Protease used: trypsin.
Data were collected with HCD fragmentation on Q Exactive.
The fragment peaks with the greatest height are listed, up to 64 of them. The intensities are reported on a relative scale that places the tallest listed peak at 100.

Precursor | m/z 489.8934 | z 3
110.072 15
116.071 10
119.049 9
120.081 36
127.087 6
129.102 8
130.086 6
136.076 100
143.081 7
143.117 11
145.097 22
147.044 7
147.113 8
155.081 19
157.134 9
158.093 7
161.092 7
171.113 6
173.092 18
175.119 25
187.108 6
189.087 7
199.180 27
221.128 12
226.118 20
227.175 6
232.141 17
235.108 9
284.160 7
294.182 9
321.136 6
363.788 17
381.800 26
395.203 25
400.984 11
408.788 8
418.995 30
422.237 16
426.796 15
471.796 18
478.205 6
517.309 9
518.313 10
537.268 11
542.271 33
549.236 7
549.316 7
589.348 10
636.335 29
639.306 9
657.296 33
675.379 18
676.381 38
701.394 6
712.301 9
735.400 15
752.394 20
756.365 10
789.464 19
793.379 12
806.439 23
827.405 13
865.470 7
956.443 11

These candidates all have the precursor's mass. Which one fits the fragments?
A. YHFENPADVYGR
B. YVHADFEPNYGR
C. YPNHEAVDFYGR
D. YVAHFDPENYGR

It's C: YPNHEAVDFYGR. A count of matched b and y ions gives 3 for A, 3 for B, 10 for C and 3 for D.

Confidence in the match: 99%
Marked peaks:
immonium H	110.072
immonium F	120.081
immonium Y	136.076
y1-NH3	158.093
y1	175.119
y2	232.141
b5++	321.136
y3	395.203
internal-PNHE	478.205
y4	542.271
y5	657.296
b6	712.301
y6	756.365
y7	827.405
y8	956.443